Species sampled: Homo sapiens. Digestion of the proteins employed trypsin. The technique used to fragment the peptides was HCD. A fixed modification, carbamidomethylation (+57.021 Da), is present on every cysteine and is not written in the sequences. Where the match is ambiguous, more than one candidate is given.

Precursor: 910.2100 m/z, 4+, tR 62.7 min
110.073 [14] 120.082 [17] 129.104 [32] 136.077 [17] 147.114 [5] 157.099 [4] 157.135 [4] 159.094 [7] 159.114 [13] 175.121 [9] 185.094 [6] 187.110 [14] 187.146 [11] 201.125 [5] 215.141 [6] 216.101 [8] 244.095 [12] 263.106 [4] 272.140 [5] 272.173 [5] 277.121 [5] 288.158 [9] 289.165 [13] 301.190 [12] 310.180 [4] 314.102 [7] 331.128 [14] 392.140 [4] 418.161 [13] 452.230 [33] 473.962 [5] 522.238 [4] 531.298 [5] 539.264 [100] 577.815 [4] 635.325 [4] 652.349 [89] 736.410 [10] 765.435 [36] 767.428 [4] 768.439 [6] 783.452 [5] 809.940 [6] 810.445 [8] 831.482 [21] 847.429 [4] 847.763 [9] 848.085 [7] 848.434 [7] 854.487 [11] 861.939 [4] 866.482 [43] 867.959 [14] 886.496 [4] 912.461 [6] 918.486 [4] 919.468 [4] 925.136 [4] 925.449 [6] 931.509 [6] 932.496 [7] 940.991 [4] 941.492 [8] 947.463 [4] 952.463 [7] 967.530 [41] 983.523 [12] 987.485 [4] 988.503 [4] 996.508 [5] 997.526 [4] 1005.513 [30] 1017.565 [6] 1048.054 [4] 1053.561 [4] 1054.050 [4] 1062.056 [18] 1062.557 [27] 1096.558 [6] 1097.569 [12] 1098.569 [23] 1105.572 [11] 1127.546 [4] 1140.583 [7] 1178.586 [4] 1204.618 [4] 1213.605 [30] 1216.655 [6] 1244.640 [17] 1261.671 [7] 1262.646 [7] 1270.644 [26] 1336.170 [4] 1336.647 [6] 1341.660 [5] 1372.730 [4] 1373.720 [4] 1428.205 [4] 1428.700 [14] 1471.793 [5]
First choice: SVTPERIAENFKVFDFELSSQDMTTLLSYNR, 99%
Chemical formula: C161H249N41O53S | Theoretical neutral mass: 3636.7770 Da | Backbone bonds with an ion: 25 of 30 | Protein match: Aldo-keto reductase family 1 member B1 (AKR1B1, P15121) | Organism: Homo sapiens | Measured neutral mass: 3636.811 Da
Fragment ions:
- y1 +R, 175.121
- y2 +N, 289.165
- y3 +Y, 452.230
- y4 +S, 539.264
- y5 +L, 652.349
- y6 +L, 765.435
- y7 +T, 866.482
- y8 +T, 967.530
- y9 +M, 1098.569
- y10 +D, 1213.605
- y11 +Q, 1341.660
- y12 +S, 1428.700
- y21^3, 847.763
- y24^2 +AEN, 1428.205
- y24^3, 952.463
- b2 +SV, 187.110
- b3 +T, 288.158
- b7, 783.452
- b8 +A, 854.487
- b9 +E, 983.523
- b10 +N, 1097.569
- b11 +F, 1244.640
- b12 +K, 1372.730
- b13 +V, 1471.793
- b13^2, 736.410
- b14^2 +F, 809.940
- b16^2 +DF, 940.991
- b17^2 +E, 1005.513
- b18^2 +L, 1062.056
- b19^2 +S, 1105.572
- b22^2 +SQD, 1270.644
- b22^3, 847.429
- y2-NH3, 272.140
- y4-NH3, 522.238
- y5-NH3, 635.325
- b17-H2O^2, 996.508
- b19-H2O^2, 1096.558
- b20-NH3^2, 1140.583
- b21-NH3^2, 1204.618
- a2, 159.114
- int TL-CO, 187.146
- int VT, 201.125
- int TL, 215.141
- int SQ, 216.101
- int EN, 244.095
- int FD, 263.106
- int FE, 277.121
- int SQD, 331.128
- int SSQD, 418.161
- immonium F, 120.082
- immonium Y, 136.077
- b14^2 M+1, 810.445
- b16^2 M+1, 941.492
- b18^2 M+1, 1062.557